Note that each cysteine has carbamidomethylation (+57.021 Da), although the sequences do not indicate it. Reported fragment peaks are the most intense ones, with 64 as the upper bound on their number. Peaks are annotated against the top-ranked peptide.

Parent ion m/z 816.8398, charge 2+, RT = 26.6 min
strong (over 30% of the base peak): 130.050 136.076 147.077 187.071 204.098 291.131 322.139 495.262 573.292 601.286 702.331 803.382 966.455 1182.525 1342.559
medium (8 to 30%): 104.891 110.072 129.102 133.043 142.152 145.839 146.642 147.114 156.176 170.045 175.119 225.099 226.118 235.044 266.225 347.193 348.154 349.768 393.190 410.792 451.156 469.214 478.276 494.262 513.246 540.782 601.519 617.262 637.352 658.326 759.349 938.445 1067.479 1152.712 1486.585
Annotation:
y1	147.077
y2	204.098
y3	291.131
y4	451.156
b5	601.286
b6	702.331
b7	803.382
b8	966.455
b9	1067.479
b10	1182.525
b11	1342.559
b13	1486.585
y1-NH3	130.050
y2-NH3	187.071
b7-H2O++	393.190
a5	573.292
a8	938.445
imm(C(cam))	133.043
imm(Y)	136.076
Leading candidate: (carb)-RGNMVTTYTDCSGQ
Probability: 80%
Alternatives: none found
Measured neutral mass: 1631.665 Da

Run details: The sample was taken from Homo sapiens. Recorded for this sample: material: tumor tissue; clinical group: adamantinomatous craniopharyngioma. The digest was prepared with trypsin. Measured on Q Exactive Plus (HCD).